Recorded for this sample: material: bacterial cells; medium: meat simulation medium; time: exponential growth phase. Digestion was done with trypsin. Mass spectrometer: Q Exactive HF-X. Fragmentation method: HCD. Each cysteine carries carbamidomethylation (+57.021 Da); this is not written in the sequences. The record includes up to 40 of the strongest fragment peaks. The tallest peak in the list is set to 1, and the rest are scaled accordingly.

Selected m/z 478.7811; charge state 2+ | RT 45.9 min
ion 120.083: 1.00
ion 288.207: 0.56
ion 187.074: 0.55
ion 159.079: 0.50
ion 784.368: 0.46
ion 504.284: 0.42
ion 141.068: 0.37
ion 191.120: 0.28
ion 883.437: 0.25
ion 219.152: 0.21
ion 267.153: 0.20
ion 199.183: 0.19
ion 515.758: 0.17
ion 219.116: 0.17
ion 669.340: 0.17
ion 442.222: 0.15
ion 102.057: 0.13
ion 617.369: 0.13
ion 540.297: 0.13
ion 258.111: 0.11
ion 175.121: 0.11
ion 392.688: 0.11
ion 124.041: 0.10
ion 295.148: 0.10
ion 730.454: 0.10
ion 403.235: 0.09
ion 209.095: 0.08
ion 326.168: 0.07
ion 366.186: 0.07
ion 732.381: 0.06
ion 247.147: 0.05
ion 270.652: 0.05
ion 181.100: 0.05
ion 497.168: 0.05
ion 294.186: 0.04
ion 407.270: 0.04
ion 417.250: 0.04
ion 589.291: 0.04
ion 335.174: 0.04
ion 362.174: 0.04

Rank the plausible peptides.
EPLISELR
Probability correct: 99%

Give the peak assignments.
ion	m/z
y1	175.121
y2	288.207
y3	417.250
y4	504.284
y5	617.369
y6	730.454
b2-H2O	209.095
a1	102.057
Another precursor seems to contribute: GEAFFVDEHDLR/3 at m/z 478.90, with b2 187.074, b3 258.111, y3 403.235, y4 540.297, y5 669.340, y6 784.368, y7 883.437